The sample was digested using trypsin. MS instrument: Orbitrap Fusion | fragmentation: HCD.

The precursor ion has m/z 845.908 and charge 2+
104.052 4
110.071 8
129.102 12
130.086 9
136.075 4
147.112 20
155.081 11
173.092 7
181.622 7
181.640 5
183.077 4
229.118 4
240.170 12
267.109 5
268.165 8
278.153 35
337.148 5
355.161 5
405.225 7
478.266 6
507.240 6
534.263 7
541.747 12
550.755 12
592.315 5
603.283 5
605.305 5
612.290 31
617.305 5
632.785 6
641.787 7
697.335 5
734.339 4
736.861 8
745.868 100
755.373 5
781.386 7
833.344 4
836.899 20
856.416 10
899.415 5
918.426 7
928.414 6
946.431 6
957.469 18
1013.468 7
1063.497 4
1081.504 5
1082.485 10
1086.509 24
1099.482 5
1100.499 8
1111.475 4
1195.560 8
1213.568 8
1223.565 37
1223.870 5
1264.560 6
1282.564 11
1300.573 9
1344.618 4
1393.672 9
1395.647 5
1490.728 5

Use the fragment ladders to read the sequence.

For the precursor at m/z 845.908 in charge state 2+, the neutral mass is 1689.801 Da.

y series, C-terminal residue first, counted from water plus a proton (19.018):
y1 147.112: +128.094 = K
y2 278.153: +131.041 = M
y4 478.266: +200.113 = a gap (could be L/I + S, or T + V, in either order)
y5 592.315: +114.049 = N
y6 755.373: +163.058 = Y
y7 856.416: +101.043 = T
y8 957.469: +101.053 = T
y9 1086.509: +129.040 = E
y10 1223.565: +137.056 = H
y12 1393.672: +170.107 = a gap (could be A + V, or G + L/I, in either order)
y13 1490.728: +97.056 = P
Mass difference, last y ion to MH+: 200.08 = a gap (could be A + E, or C + P, in either order)

From a start of one proton (1.007), the b ions read from the N-terminal end:
b 355.161: +354.154 = residues left unassigned
b 605.305: +250.144 = a gap (could be H + L/I, in either order)
b 734.339: +129.034 = E
b 1300.573: +566.234 = residues left unassigned
Delta (MH+ - H2O - last b): 372.23 = residues left unassigned

b 355.161 plus y 1393.672 differs from the neutral mass plus two protons by 57.02 = G
b 355.161 plus y 1223.565 differs from the neutral mass plus two protons by 113.09 = L/I
b 1300.573 plus y 478.266 differs from the neutral mass plus two protons by 87.02 = S
b 1300.573 plus y 278.153 differs from the neutral mass plus two protons by 113.09 = L/I

Putting the steps together: [200.08 Da]PGLHETTYNSLMK. This is not a full sequence. Leu and Ile weigh the same, so both are written L.

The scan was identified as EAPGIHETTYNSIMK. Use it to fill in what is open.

The gap of 200.08 is EA, calculated 200.080.
Peptide mass: 1689.803 Da (calculated).

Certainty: confident
Matched peaks: imm M (104.052); imm H (110.071); y1-H2O (129.102); y1-NH3 (130.086); imm Y (136.075); y1 (147.112); int(PG) (155.081); a2 (173.092); b2-H2O (183.077); int(HE) (267.109); int(PGI) (268.165); y2 (278.153); b4-H2O (337.148); b4 (355.161); int(PGIH) (405.225); y4 (478.266); int(PGIHE) (534.263); y5 (592.315); y10-H2O²⁺ (603.283); b6 (605.305); y10²⁺ (612.290); b12-H2O²⁺ (641.787); y12²⁺ (697.335); b7 (734.339); y13-H2O²⁺ (736.861); y13²⁺ (745.868); y6 (755.373); y14²⁺ (781.386); prec-H2O²⁺ (836.899); y7 (856.416); b9-H2O (918.426); y8 (957.469); b10-H2O (1081.504); y9 (1086.509); y10 (1223.565); b12-H2O (1282.564); b12 (1300.573); y12 (1393.672); b13-H2O (1395.647); y13 (1490.728)